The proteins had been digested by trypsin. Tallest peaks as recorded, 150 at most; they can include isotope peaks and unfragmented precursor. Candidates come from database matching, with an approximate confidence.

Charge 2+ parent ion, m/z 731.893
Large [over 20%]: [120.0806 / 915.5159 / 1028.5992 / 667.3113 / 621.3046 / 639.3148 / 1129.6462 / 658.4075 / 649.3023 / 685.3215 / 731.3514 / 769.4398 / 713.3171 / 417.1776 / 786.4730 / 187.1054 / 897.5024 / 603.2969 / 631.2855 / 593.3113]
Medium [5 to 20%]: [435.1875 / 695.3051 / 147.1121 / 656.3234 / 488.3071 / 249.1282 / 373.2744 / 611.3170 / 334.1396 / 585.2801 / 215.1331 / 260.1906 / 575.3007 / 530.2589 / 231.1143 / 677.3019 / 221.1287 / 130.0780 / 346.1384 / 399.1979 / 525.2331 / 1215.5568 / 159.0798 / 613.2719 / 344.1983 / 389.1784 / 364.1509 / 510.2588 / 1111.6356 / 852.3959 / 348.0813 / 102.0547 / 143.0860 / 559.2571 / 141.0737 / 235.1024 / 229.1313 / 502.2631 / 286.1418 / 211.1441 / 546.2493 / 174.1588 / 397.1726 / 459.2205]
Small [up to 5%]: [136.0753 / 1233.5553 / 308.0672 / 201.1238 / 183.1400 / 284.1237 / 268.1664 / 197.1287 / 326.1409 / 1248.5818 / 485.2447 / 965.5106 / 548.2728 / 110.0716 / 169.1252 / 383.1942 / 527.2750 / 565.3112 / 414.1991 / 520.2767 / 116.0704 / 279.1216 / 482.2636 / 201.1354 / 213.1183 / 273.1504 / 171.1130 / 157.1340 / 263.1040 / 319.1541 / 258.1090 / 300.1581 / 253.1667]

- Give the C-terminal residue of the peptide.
  The residue is lysine (K).

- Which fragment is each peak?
  147.1121: y1 +K; 488.3071: y4 +DLL; 658.4075: y6 +GL; 786.4730: y7 +Q; 915.5159: y8 +E; 1028.5992: y9 +L; 1129.6462: y10 +T; 334.1396: b3 +ADF; 435.1875: b4 +T; 548.2728: b5 +L; 769.4398: y7-NH3; 897.5024: y8-H2O; 1111.6356: y10-H2O; 417.1776: b4-H2O; 530.2589: b5-H2O; 520.2767: a5; 171.1130: internal GL; 258.1090: internal EQ; 263.1040: internal DF; 286.1418: internal GLD; 346.1384: internal DFT-H2O; 364.1509: internal DFT; 414.1991: internal QGLD; 102.0547: immonium E; 120.0806: immonium F

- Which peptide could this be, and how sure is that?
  {"ADFTLEQGLDLLK": 0.99}

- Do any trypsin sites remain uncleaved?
  Missed sites: 0.

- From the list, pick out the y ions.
  y1, y4, y6, y7, y8, y9 and y10.